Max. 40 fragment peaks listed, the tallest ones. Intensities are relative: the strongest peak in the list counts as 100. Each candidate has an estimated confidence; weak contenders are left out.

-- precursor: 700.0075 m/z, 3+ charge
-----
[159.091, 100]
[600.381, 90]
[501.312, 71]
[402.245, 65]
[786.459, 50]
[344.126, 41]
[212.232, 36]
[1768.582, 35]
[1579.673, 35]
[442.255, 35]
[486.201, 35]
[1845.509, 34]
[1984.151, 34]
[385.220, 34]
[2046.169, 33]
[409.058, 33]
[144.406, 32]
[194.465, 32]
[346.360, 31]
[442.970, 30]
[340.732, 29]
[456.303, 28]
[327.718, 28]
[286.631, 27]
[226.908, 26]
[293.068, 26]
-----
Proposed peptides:
- AYPDMAALSDNYWVVINR [0.60]
Neutral mass: 2097.001 Da
Annotated peaks:
-----
[159.091, 100] "immonium W"
[600.381, 90] "y5"
[501.312, 71] "y4"
[402.245, 65] "y3"
[786.459, 50] "y6"
[344.126, 41] "internal PDM"
[212.232, 36] "unknown"
[1768.582, 35] "unknown"
[1579.673, 35] "b14-18"
[442.255, 35] "unknown"
[486.201, 35] "internal PDMAA"
[1845.509, 34] "unknown"
[1984.151, 34] "unknown"
[385.220, 34] "y3-17"
[2046.169, 33] "unknown"
[409.058, 33] "unknown"
[144.406, 32] "unknown"
[194.465, 32] "unknown"
[346.360, 31] "unknown"
[442.970, 30] "unknown"
[340.732, 29] "unknown"
[456.303, 28] "unknown"
[327.718, 28] "unknown"
[286.631, 27] "unknown"
[226.908, 26] "unknown"
[293.068, 26] "unknown"
-----

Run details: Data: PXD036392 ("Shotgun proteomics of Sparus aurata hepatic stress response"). The sample was obtained from Sparus aurata. The peptides come from proteins digested with trypsin. Mass spectrometer used: Q Exactive.